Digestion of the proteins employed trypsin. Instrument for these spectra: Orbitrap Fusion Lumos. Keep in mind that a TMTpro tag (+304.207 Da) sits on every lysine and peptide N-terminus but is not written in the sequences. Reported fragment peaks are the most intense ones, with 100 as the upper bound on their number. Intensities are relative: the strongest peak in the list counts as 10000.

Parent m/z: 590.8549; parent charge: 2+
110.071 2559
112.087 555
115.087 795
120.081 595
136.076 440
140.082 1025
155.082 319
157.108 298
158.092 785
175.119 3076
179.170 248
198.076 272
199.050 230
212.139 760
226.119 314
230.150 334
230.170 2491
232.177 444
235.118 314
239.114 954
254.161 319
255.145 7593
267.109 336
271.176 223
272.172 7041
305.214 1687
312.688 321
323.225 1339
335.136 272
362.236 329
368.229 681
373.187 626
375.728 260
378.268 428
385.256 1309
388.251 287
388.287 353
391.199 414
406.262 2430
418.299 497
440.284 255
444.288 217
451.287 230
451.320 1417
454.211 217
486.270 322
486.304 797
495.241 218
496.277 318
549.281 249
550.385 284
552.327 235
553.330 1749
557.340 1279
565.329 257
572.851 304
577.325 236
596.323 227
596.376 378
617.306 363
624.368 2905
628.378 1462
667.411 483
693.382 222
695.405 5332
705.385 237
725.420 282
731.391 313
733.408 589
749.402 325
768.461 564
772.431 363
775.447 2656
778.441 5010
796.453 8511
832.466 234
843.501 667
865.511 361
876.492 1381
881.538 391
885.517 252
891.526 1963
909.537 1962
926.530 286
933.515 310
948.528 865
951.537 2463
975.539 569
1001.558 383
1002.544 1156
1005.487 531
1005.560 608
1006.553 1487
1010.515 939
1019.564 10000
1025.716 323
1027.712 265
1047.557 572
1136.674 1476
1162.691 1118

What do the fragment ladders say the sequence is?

Charge 2+ and m/z 590.8549 put the neutral mass of the precursor at 1179.695 Da.

y series, C-terminal residue first, counted from water plus a proton (19.018):
y1 175.119: +156.101 = R
y2 272.172: +97.053 = P
y3 385.256: +113.084 = L/I
y4 486.304: +101.048 = T
y5 557.340: +71.036 = A
y6 628.378: +71.038 = A
y7 775.447: +147.069 = F
Whole peptide (MH+) minus the last y ion: 405.26 = T with the terminal +304.21

b ladder as read from the N-terminus, with a proton (1.007) as the base:
b1 406.262: +405.255 = T with the terminal +304.21
b2 553.330: +147.068 = F
b3 624.368: +71.038 = A
b4 695.405: +71.037 = A
b5 796.453: +101.048 = T
b6 909.537: +113.084 = L/I
Delta mass, final b ion to full peptide (MH+ minus water): 253.15 = a gap consistent with P + R

Peptide match TFAATIPR; calc. mass 1179.694 Da. The masses do not tell L from I, so that choice is not read from the ladders.

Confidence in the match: 0.99
Identified fragments: 175.12 = y1 +R, 272.17 = y2 +P, 385.26 = y3 +I, 486.30 = y4 +T, 557.34 = y5 +A, 628.38 = y6 +A, 775.45 = y7 +F, 406.26 = b1 +T, 553.33 = b2 +F, 624.37 = b3 +A, 695.41 = b4 +A, 796.45 = b5 +T, 909.54 = b6 +I, 157.11 = y1-H2O, 158.09 = y1-NH3, 254.16 = y2-H2O, 255.15 = y2-NH3, 368.23 = y3-NH3, 778.44 = b5-H2O, 891.53 = b6-H2O, 378.27 = a1, 596.38 = a3, 667.41 = a4, 768.46 = a5, 881.54 = a6, 391.20 = int. FAAT, 112.09 = Imm-R-NH3, 120.08 = Imm-F, 305.21 = whole tag